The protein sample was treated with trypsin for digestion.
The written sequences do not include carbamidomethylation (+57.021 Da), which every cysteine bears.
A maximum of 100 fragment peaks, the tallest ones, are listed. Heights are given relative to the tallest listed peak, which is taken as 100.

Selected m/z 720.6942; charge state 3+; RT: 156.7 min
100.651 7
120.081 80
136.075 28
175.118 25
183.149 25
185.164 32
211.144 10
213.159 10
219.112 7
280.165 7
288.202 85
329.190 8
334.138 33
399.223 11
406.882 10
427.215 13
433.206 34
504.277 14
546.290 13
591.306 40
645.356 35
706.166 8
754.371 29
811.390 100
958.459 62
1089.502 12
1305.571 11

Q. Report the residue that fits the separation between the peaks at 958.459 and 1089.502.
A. Gap 131.043: methionine (M), residue mass 131.040.

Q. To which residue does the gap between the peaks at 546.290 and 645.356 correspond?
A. The gap equals 99.066 and corresponds to valine (V), which has a residue mass of 99.068.

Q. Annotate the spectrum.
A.
120.081  immonium F
136.075  immonium Y
175.118  y1
183.149  PL-CO internal
185.164  a2
211.144  PL internal
213.159  b2
219.112  AF internal
288.202  y2
334.138  DAF internal
399.223  b4
427.215  PLSE internal
433.206  VDAF internal
504.277  y4
546.290  b5
591.306  y5
645.356  b6
754.371  y6
811.390  y7
958.459  y8
1089.502  y9
1305.571  y11

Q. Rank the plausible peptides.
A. IVDAFVPLSEMFGYSTDLR
Chance of being right: 0.85

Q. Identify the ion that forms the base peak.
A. That's y7 at m/z 811.390, in other words the last 7 residues (GYSTDLR), charge 1+.

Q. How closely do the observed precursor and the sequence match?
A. Computed m/z 720.6942, giving -0.1 ppm error.

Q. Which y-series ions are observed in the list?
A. y1, y2, y4, y5, y6, y7, y8, y9 and y11.

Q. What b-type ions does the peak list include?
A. b2, b4, b5 and b6.